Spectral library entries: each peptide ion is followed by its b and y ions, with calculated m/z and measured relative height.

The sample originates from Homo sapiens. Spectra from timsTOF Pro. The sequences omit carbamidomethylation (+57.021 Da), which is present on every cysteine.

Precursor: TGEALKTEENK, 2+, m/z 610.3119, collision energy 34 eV
261.156:46 [y2]
288.119:31 [b3]
359.156:26 [b4]
390.198:22 [y3]
472.240:15 [b5]
519.241:7 [y4]
600.335:15 [b6]
620.289:100 [y5]
701.383:30 [b7]
748.384:55 [y6]
830.425:38 [b8]
861.468:13 [y7]
932.505:7 [y8]
959.468:42 [b9]
1061.547:13 [y9]
1073.511:19 [b10]
1118.569:26 [y10]

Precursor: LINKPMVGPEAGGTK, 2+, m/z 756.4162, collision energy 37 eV
227.175:51 [b2]
248.160:10 [y2]
305.182:30 [y3]
341.218:42 [b3]
362.203:59 [y4]
433.241:60 [y5]
469.313:38 [b4]
562.283:35 [y6]
566.366:32 [b5]
659.336:57 [y7]
697.407:9 [b6]
716.357:42 [y8]
796.475:43 [b7]
815.426:100 [y9]
946.466:35 [y10]
1043.519:84 [y11]
1207.650:8 [b12]
1285.657:17 [y13]

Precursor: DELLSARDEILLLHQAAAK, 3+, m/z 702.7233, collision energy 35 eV
245.077:50 [b2]
358.161:38 [b3]
360.224:49 [y4]
369.716:69 [y7 2+]
426.259:64 [y8 2+]
482.801:56 [y9 2+]
488.283:61 [y5]
515.246:28 [b9 2+]
558.277:22 [b5]
571.788:46 [b10 2+]
625.342:88 [y6]
628.330:48 [b11 2+]
684.872:10 [b12 2+]
738.426:10 [y7]
739.428:75 [y13 2+]
809.944:41 [b14 2+]
818.462:100 [y15 2+]
851.510:12 [y8]
875.005:45 [y16 2+]
945.010:74 [b17 2+]
1029.485:56 [b9]
1481.821:10 [b13]

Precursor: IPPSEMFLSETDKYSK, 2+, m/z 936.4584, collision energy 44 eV
308.197:63 [b3]
397.208:27 [y3]
525.303:48 [y4]
655.312:100 [b6]
957.452:13 [y8]
1070.536:28 [y9]

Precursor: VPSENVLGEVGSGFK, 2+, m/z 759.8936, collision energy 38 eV
284.160:62 [b3]
294.181:69 [y2]
351.203:42 [y3]
413.203:42 [b4]
438.235:46 [y4]
495.256:54 [y5]
527.246:58 [b5]
594.325:40 [y6]
626.314:30 [b6]
723.367:47 [y7]
739.398:22 [b7]
780.389:100 [y8]
796.420:10 [b8]
893.473:64 [y9]
925.463:9 [b9]
992.541:7 [y10]
1024.531:17 [b10]
1106.584:31 [y11]
1235.627:30 [y12]
1322.659:28 [y13]

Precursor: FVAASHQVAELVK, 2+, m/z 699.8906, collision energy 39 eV
246.181:24 [y2]
247.144:46 [b2]
318.181:75 [b3]
359.265:35 [y3]
389.218:24 [b4]
476.250:36 [b5]
488.308:46 [y4]
559.345:95 [y5]
613.309:43 [b6]
658.413:27 [y6]
741.368:66 [b7]
786.472:100 [y7]
840.436:37 [b8]
911.473:12 [b9]
923.531:13 [y8]
1010.563:29 [y9]
1040.516:62 [b10]
1081.600:24 [y10]
1152.637:54 [y11]
1153.600:10 [b11]
1252.668:58 [b12]

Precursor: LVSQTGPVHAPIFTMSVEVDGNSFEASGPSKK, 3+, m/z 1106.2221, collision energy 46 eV
459.293:58 [y4]
516.314:55 [y5]
529.298:100 [b5]
586.320:75 [b6]
603.346:24 [y6]
604.799:24 [y12 2+]
662.312:12 [y13 2+]
674.375:52 [b13 2+]
674.383:73 [y7]
683.372:91 [b7]
724.898:44 [b14 2+]
776.368:25 [y15 2+]
782.441:29 [b8]
803.426:38 [y8]
833.935:56 [b16 2+]
883.469:43 [b17 2+]
919.500:26 [b9]
947.990:53 [b18 2+]
950.494:43 [y9]
985.462:41 [y19 2+]
997.524:40 [b19 2+]
1037.526:24 [y10]
1055.038:56 [b20 2+]
1115.538:10 [y21 2+]
1140.570:62 [b22 2+]
1151.569:76 [y11]
1164.065:10 [y22 2+]
1200.674:35 [b12]
1208.591:12 [y12]
1323.618:40 [y13]
1366.173:29 [y26 2+]
1445.208:43 [y28 2+]
1551.729:10 [y15]
1552.753:33 [y30 2+]
1650.797:10 [y16]

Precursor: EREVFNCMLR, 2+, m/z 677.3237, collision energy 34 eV
288.203:52 [y2]
415.194:48 [b3]
579.274:18 [y4]
661.330:23 [b5]
693.317:23 [y5]
775.373:20 [b6]
840.385:75 [y6]
935.404:50 [b7]
939.454:100 [y7]
1068.496:43 [y8]